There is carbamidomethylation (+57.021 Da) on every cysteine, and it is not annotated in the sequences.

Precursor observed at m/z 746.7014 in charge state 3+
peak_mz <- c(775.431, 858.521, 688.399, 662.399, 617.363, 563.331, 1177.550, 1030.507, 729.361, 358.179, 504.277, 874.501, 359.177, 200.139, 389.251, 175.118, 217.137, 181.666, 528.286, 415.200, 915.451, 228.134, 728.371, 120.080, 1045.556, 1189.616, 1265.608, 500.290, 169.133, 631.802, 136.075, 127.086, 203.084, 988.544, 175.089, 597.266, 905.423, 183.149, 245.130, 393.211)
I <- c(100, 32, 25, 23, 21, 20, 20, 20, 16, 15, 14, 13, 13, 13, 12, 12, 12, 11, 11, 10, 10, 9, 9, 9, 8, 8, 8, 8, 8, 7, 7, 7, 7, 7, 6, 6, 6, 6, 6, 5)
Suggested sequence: MINLAYDDNGTGDPVVFIAGR
Confidence: probable
Modifications: none; Elemental formula: C98H152N26O32S; Calculated mass: 2237.0787 Da; Intensity explained: 24%; Species: Mycobacterium tuberculosis; Neutral mass: 2237.082 Da; Order not shown by the fragments: M1-I2, L4-D13, P14-V15, F17-G20
Assignments:
- 858.521: y_8+
- 662.399: y_6+
- 563.331: y_5+
- 359.177: b_3+
- 175.118: y_1+
- 217.137: a_2+
- 120.080: Imm-F
- 136.075: Imm-Y
- 245.130: b_2+

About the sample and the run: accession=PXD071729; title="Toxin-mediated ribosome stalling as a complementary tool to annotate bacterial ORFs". Organism(s): Mycobacterium tuberculosis H37Rv. Protein cleavage by trypsin. MS instrument: Orbitrap Eclipse.